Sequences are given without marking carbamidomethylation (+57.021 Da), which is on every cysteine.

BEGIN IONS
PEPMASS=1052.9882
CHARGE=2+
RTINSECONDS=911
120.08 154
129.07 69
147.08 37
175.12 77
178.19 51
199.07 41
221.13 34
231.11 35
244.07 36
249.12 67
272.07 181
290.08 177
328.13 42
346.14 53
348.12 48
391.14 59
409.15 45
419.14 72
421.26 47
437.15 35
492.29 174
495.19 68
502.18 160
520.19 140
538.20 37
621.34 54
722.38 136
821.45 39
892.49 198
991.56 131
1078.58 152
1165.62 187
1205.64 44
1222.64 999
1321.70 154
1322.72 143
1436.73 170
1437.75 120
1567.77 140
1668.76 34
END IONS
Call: ECFTMDVGSSVAVTEAFVR 99%
Modified residues: only the fixed ones
Formula: C90H141N23O31S2
Theoretical neutral mass: 2103.9605 Da
Explained intensity: 82%
Cleavages seen: 16 of 18
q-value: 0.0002
Order not fixed by the main ion series: E1-C2, F17-V18
Fragment matches:
ion	m/z
imm F	120.08
y1	175.12
int. FT-28	221.13
int. FT-18	231.11
int. FT	249.12
b2-18	272.07
b2	290.08
int. TMD	348.12
a3	409.15
b3-18	419.14
y3	421.26
b3	437.15
y4	492.29
int. FTMD	495.19
b4-18	520.19
b4	538.20
y5	621.34
y6	722.38
y7	821.45
y8	892.49
y9	991.56
y10	1078.58
y11	1165.62
y12-17	1205.64
y12	1222.64
y13	1321.70
y14	1436.73
y15	1567.77

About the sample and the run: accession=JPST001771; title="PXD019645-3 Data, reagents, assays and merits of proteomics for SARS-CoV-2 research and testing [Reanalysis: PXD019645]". Sample details: material: cells. Proteins were subjected to digestion with trypsin. The mass spectrometer was Orbitrap Fusion Lumos.